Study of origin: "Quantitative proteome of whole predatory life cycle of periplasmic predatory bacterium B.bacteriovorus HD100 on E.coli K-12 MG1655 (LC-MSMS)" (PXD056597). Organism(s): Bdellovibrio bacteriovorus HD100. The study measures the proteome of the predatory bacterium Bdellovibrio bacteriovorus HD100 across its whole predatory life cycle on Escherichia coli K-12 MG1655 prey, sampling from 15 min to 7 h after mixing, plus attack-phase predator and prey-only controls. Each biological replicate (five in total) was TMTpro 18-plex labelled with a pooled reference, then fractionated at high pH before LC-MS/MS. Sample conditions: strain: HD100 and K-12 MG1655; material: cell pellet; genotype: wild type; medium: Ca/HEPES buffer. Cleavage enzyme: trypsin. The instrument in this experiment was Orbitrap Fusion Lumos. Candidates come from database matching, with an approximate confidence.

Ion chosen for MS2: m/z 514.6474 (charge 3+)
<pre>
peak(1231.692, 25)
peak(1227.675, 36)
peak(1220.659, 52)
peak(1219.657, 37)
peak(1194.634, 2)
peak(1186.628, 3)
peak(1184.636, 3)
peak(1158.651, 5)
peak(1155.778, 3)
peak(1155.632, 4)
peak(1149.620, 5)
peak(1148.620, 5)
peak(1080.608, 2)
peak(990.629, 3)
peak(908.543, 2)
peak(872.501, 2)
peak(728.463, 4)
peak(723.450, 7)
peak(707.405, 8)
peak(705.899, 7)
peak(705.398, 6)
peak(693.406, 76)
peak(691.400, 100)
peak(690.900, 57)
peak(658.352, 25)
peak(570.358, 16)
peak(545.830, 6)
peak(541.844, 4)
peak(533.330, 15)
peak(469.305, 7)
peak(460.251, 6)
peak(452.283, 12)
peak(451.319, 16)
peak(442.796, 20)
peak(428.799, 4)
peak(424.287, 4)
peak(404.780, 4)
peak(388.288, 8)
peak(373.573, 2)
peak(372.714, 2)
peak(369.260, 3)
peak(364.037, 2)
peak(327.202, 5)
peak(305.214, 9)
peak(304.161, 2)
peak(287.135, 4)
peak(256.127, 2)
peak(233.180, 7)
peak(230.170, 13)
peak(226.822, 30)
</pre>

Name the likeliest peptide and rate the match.
(tmtpro)-FK(tmtpro)PTGVER
Estimated confidence: firm

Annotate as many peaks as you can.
{"y2": 304.161, "y4": 460.251, "y6": 658.352, "y7 2+": 545.830, "b1": 452.283, "b2 2+": 442.796, "b4 2+": 541.844, "b5 2+": 570.358, "y2-NH3": 287.135, "b4-NH3 2+": 533.330, "a1": 424.287, "cleaved tag": 305.214}

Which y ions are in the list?
y2, y4, y6 and y7.

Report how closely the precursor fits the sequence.
With a calculated m/z of 514.6480, the error comes to -1.2 ppm.

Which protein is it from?
Putative N-acetylglucosaminyltransferase (Bd1672, Q6MMG0), residues 250 to 257.